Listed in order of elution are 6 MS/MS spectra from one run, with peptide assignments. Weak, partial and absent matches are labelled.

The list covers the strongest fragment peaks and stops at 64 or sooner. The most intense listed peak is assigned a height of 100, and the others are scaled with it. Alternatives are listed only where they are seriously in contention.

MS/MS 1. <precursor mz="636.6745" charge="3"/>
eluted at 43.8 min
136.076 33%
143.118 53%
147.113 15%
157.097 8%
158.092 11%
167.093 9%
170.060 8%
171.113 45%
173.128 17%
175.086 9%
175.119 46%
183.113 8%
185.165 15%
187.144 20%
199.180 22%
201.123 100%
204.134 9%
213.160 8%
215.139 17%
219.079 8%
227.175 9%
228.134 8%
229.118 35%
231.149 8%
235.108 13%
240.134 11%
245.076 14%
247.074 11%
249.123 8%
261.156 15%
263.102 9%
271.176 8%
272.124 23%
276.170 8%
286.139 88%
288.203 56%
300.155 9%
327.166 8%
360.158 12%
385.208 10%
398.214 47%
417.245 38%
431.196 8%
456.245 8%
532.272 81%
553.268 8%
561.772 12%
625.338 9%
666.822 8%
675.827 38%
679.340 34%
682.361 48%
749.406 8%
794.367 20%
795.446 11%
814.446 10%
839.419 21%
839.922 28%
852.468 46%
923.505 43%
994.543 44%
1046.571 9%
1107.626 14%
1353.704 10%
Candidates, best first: {"VADLGVDMLAAGIGNIH[+57.0215]GK": 0.35, "VADLGVDMLAAGIGNIHGK[+57.0215]": 0.35}
The fragments leave the site open.
Fragment annotation (first sequence):
a2 143.118
y1 147.113
b2 171.113
y2 204.134
int. GIG 228.134
int. GVD 272.124
b3 286.139
int. ADL 300.155
int. DML 360.158
int. DLGV 385.208
y3 398.214
int. DMLA 431.196
b5 456.245
y5 625.338
y6 682.361
y7 795.446
y8 852.468
y9 923.505
y10 994.543
y11 1107.626
y13 1353.704

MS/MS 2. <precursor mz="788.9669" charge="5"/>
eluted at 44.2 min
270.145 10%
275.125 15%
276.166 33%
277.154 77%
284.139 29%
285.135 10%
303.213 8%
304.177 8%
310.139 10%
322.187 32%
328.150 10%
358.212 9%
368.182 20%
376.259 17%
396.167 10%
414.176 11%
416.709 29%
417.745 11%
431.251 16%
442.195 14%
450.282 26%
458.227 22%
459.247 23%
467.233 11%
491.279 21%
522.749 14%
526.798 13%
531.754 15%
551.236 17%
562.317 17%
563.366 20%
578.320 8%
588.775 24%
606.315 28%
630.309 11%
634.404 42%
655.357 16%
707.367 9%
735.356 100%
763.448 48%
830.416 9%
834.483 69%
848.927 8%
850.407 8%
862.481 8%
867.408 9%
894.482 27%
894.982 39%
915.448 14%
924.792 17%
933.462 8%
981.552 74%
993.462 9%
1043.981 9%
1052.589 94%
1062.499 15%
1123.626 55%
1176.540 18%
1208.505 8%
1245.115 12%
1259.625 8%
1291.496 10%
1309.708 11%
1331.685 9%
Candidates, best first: {"AIHHFEPTENYGTFHATC[+57.0215]EGDTNWAAFAEAIFKR at M+2": 0.98}
Fragment annotation:
int. HH 275.125
int. HF 285.135
y2 303.213
b3-H2O 304.177
int. EPT-H2O 310.139
b3 322.187
int. EPT 328.150
b6(2+) 368.182
int. HFE-H2O 396.167
int. HFE 414.176
b7(2+) 416.709
y7(2+) 417.745
a4 431.251
int. PTEN 442.195
y3 450.282
b8-H2O(2+) 458.227
b4 459.247
b8(2+) 467.233
y8(2+) 491.279
b9-H2O(2+) 522.749
y9(2+) 526.798
b9(2+) 531.754
int. HHFE 551.236
y10(2+) 562.317
y4 563.366
a5 578.320
b10(2+) 588.775
b5 606.315
y5 634.404
y11(2+) 655.357
a6 707.367
b6 735.356
y6 763.448
y7 834.483
y15(2+) 848.927
y23(3+) 867.408
b8-H2O 915.448
b8 933.462
y8 981.552
y17(2+) 993.462
y18(2+) 1043.981
y9 1052.589
b9 1062.499
y10 1123.626
b10 1176.540
y11 1309.708

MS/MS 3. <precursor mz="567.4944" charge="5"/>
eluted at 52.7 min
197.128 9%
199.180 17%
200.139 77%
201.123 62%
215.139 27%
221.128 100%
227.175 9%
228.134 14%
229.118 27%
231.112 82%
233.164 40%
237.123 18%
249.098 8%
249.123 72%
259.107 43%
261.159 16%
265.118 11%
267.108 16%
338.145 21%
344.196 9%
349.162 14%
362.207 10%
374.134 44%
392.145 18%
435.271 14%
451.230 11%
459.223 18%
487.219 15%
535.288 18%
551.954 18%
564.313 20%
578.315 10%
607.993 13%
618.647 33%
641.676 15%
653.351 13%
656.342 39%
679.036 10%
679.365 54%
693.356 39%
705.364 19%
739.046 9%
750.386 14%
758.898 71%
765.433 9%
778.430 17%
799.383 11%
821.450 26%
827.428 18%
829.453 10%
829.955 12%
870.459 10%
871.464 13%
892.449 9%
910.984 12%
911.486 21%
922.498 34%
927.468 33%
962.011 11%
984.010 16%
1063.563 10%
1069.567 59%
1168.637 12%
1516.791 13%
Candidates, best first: {"EFDLLTFLAEHPNHVFTKEELFR at M+1": 0.99}
Fragment annotation:
int. LT-H2O 197.128
int. LL-CO 199.180
int. DL-CO 201.123
int. LT 215.139
int. LL 227.175
int. DL 229.118
int. FL-CO 233.164
int. EH-H2O 249.098
a2 249.123
b2-H2O 259.107
int. FL 261.159
int. EH 267.108
int. AEH 338.145
int. LTF-H2O 344.196
int. HPN 349.162
int. LTF 362.207
b3-H2O 374.134
b3 392.145
y3 435.271
int. LAEH 451.230
b4-H2O 487.219
y8(2+) 535.288
y13(3+) 551.954
y4 564.313
y15(3+) 618.647
y10(2+) 653.351
y16(3+) 656.342
y5 693.356
y17(3+) 705.364
y18(3+) 739.046
y12-NH3(2+) 750.386
y12(2+) 758.898
y6 821.450
y13(2+) 827.428
y7 922.498
y15(2+) 927.468
y16(2+) 984.010
y8 1069.567
y9 1168.637
y12 1516.791

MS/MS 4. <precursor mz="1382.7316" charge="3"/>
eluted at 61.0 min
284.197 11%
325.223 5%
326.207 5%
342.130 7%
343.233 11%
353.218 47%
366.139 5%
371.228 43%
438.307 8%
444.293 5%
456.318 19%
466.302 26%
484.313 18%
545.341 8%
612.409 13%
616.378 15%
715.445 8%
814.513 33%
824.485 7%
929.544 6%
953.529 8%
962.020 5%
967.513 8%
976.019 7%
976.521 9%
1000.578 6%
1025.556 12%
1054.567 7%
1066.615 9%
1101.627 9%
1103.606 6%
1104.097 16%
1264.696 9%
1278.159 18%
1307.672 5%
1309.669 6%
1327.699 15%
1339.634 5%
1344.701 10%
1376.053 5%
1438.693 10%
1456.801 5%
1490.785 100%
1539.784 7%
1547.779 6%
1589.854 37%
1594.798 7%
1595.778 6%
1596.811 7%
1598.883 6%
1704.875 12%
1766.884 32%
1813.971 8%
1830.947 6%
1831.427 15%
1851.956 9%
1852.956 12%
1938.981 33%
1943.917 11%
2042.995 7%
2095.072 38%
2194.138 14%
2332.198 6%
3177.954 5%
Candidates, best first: {"LIGSIKPDEIYNLAAQSHVGVSFDVPEYTADVVATGVLR at M+2": 0.99}
Fragment annotation:
b3 284.197
int. PDE 342.130
a4 343.233
b4-H2O 353.218
b4 371.228
y4 444.293
a5 456.318
b5-H2O 466.302
b5 484.313
y5 545.341
b6 612.409
y6 616.378
y7 715.445
y8 814.513
b8 824.485
y9 929.544
b9 953.529
b18-NH3(2+) 967.513
b18(2+) 976.019
b18(2+) 13C 976.521
y10 1000.578
b19(2+) 1025.556
b10 1066.615
y11 1101.627
b21(2+) 1103.606
y12 1264.696
b24(2+) 1278.159
b25(2+) 1327.699
prec-H2O(3+) 1376.053
b13 1456.801
y14 1490.785
y29(2+) 1539.784
y15 1589.854
b15 1598.883
y16 1704.875
y33(2+) 1766.884
b17 1813.971
y34(2+) 1830.947
y17 1851.956
y17 13C 1852.956
y18 1938.981
y20 2095.072
y21 2194.138

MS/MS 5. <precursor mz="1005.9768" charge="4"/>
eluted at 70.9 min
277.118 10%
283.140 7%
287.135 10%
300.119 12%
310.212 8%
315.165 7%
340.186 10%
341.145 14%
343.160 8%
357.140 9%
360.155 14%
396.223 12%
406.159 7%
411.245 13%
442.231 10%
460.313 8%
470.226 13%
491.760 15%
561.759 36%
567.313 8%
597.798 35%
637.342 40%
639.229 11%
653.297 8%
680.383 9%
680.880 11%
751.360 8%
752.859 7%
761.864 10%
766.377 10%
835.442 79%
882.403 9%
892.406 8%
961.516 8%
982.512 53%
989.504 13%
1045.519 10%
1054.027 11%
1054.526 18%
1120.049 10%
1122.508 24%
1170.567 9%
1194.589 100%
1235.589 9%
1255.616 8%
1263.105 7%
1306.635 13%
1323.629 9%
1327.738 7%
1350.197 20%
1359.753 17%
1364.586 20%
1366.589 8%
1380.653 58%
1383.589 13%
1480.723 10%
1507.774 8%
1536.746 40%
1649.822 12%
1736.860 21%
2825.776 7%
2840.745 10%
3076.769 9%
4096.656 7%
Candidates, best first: {"EMPDSGIKDFFDIAN[+0.9840]TMEGALSLGVGEPDFPTPEHVR at M+1": 0.80, "EMPDSGIKDFFDIANTMEGALSLGVGEPDFPTPEHVR at M+2": 0.10}
Either deamidation, or the instrument picked a heavier isotope.
Fragment annotation (first sequence):
int. PDS 300.119
int. GVGE 343.160
int. PDSG 357.140
int. PDF 360.155
y3 411.245
int. PDSGI 470.226
y8(2+) 491.760
y10(2+) 597.798
y5 637.342
y7 835.442
y8 982.512
y19(2+) 989.504
y20-NH3(2+) 1045.519
y20(2+) 1054.027
y20(2+) 13C 1054.526
y10 1194.589
y24(2+) 1263.105
y11 1323.629
b12-H2O 1364.586
y12 1380.653
y14 1536.746
y15 1649.822
y16 1736.860

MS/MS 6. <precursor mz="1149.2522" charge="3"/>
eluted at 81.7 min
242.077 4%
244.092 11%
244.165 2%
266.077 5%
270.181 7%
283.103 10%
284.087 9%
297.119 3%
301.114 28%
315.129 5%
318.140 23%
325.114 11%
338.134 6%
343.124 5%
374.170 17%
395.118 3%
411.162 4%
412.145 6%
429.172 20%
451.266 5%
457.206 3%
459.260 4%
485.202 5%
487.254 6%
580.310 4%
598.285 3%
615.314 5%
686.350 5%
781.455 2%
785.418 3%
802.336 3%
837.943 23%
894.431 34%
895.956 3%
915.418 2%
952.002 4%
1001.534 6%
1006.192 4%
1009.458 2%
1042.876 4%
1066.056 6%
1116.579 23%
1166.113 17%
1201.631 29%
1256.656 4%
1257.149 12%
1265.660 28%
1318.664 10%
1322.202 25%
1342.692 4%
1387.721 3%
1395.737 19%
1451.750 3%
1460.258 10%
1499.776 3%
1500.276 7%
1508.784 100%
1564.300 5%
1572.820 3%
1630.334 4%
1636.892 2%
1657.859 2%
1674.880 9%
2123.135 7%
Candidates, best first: {"NADQPEFLQAVTEVLDSLRPVIDANEELYR at M+1": 0.99}
Fragment annotation:
int. DQ 244.092
b3-H2O 283.103
b3-NH3 284.087
b3 301.114
int. ADQ 315.129
int. PEF 374.170
b4-H2O 411.162
b4-NH3 412.145
b4 429.172
y3 451.266
int. PEFL 487.254
y4 580.310
int. PEFLQ 615.314
int. PEFLQA 686.350
y13-H2O(2+) 785.418
b7 802.336
y14(2+) 837.943
y7 894.431
b8 915.418
y16(2+) 952.002
y17(2+) 1001.534
y8 1009.458
y18(2+) 1066.056
y19(2+) 1116.579
y20(2+) 1166.113
y21(2+) 1201.631
y22-H2O(2+) 1256.656
y22-NH3(2+) 1257.149
y22(2+) 1265.660
y11 1318.664
y23(2+) 1322.202
y24(2+) 1395.737
y25-NH3(2+) 1451.750
y25(2+) 1460.258
y26-H2O(2+) 1499.776
y26-NH3(2+) 1500.276
y26(2+) 1508.784
y27-NH3(2+) 1564.300
y27(2+) 1572.820
y28(2+) 1630.334
y14-NH3 1657.859
y14 1674.880

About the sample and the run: The sample analysed here came from Roseburia intestinalis L1-82. Sample details: strain: L1-82; genome: PRJNA30005; medium: YCFA with 0.5% glucose; time: mid-exponential phase. Digestion enzyme: trypsin. Fragment spectra were generated by HCD and measured on Q Exactive.